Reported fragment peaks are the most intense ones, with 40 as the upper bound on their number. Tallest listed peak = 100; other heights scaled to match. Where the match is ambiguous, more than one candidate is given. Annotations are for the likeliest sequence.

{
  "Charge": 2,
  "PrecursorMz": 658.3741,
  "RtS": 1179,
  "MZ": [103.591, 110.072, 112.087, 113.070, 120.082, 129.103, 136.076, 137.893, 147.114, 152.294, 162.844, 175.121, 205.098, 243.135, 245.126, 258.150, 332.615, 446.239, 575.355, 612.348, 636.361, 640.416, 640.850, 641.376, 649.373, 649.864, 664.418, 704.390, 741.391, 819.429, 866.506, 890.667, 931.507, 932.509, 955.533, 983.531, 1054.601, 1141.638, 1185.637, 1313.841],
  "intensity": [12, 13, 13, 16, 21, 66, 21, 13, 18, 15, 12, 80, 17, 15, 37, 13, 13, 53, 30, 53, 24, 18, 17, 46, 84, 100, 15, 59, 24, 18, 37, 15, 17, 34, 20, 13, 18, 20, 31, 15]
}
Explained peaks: y1 at 175.12 | y5 at 575.36 | y6 at 704.39 | y7 at 819.43 | y8 at 932.51 | b6 at 612.35 | b7 at 741.39 | b9 at 955.53 | b10 at 1054.60 | b11 at 1141.64 | y2-NH3 at 245.13 | y11-NH3 at 1185.64 | parent-H2O(2+) at 649.37 | parent-NH3(2+) at 649.86 | int EL at 243.14 | imm. R-NH3 at 112.09
Call: IGGRLDELTVSR (99%)
PTMs: none
Calculated mass: 1314.7256 Da
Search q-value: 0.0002
Protein match: Secretion protein HlyD (C3Y92_11045, A0A4P6I1R0)
Stretches of unproven order: I1-R4, L8-T9

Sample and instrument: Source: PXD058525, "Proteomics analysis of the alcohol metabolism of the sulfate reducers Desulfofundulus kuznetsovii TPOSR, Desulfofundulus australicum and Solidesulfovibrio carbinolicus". Protein digestion was performed with trypsin. Setup: Orbitrap Exploris 480, HCD.